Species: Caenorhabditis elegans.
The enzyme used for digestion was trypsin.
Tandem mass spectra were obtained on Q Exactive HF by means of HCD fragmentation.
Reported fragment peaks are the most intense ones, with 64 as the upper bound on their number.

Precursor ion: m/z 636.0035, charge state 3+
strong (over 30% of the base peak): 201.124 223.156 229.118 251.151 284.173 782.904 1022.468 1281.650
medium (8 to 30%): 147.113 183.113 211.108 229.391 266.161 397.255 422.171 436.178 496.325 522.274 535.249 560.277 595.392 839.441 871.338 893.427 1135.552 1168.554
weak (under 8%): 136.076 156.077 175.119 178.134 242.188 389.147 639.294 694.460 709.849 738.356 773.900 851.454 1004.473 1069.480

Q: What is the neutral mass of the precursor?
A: Neutral mass = 3 × (m/z − 1.00728) = 1904.989 Da.

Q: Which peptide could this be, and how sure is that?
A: EVIPDREEDEVVVIHK
P(correct): 0.99

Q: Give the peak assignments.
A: 147.113 y1, 201.124 a2, 211.108 b2-18, 229.118 b2, 266.161 y2-18, 284.173 y2, 397.255 y3, 496.325 y4, 595.392 y5, 694.460 y6, 773.900 y13-18(2+), 782.904 y13(2+)
Probable second peptide in the scan: HIEMQVLC[+57.0215]DK, charge 2, m/z 636.81; its peaks: 251.151 b2, 422.171 y3, 639.294 b5, 738.356 b6, 893.427 y7, 1022.468 y8, 1135.552 y9